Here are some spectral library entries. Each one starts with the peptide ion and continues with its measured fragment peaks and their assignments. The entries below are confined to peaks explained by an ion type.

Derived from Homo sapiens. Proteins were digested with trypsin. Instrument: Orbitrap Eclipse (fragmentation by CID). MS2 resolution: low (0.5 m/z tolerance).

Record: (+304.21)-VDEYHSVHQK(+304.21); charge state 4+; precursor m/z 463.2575
290.3 1246 (y2++)
401.8 8896 (y7+++)
404.3 986 (b1)
444.8 4800 (y8+++)
451.5 10000 (y1)
452.3 2544 (y1 13C)
518.4 1501 (b6++)
519.3 5107 (b2)
520.4 5854 (y6++)
559.0 3660 (b7-H2O++)
568.0 1838 (b7++)
579.4 1163 (y2)
602.0 1107 (y7++)
636.5 8853 (b8++)
648.4 6152 (b3)
649.4 1635 (b3 13C)
811.5 2148 (b4)
Probability correct: 99%

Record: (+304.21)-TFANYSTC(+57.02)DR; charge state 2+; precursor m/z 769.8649
406.3 3074 (b1)
551.3 1292 (y4)
553.3 1817 (b2)
606.3 1839 (b3-H2O)
624.4 2491 (b3)
638.2 2206 (y5)
738.5 5681 (b4)
761.0 7805 (precursor-H2O++)
801.3 2014 (y6)
901.5 4479 (b5)
915.3 2409 (y7)
986.4 3106 (y8)
988.5 2600 (b6)
1133.4 6785 (y9)
1134.4 2191 (y9 13C)
1364.6 10000 (b9)
1365.6 3497 (b9 13C)
Probability correct: 99%

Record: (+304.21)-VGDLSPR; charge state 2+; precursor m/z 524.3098
175.1 317 (y1)
255.1 401 (y2-NH3)
272.2 223 (y2)
376.3 349 (a1)
404.3 595 (b1)
454.3 394 (y4-H2O)
461.3 180 (b2)
472.3 9585 (y4)
473.2 1224 (y4 13C)
515.4 799 (precursor-H2O++)
576.3 10000 (b3)
577.4 1218 (b3 13C)
644.4 678 (y6)
672.4 345 (b4-NH3)
689.4 272 (b4)
776.4 1261 (b5)
873.6 1009 (b6)
874.5 255 (b6 13C)
Probability correct: 99%

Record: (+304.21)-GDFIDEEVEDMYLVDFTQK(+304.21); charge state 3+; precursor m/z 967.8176
451.4 3240 (y1)
521.2 1420 (y6++)
579.4 2213 (y2)
580.4 812 (y2 13C)
605.4 2074 (b8++)
669.9 939 (b9++)
680.4 2479 (y3)
681.5 701 (y3 13C)
727.5 3447 (b10++)
737.5 621 (b4)
784.1 670 (b11-H2O++)
793.1 5186 (b11++)
827.5 1719 (y4)
828.5 833 (y4 13C)
874.6 10000 (b12++)
924.5 1200 (y5-H2O)
931.2 7339 (b13++)
942.5 4497 (y5)
943.6 1432 (y5 13C)
980.7 5083 (b14++)
1041.6 1829 (y6)
1042.7 773 (y6 13C)
1110.5 1102 (b7)
1152.9 695 (b17-H2O++)
1162.2 3379 (b17++)
1209.6 824 (b8)
1453.6 612 (b10)
1584.8 865 (b11)
1585.7 726 (b11 13C)
1747.8 711 (b12)
Probability correct: 99%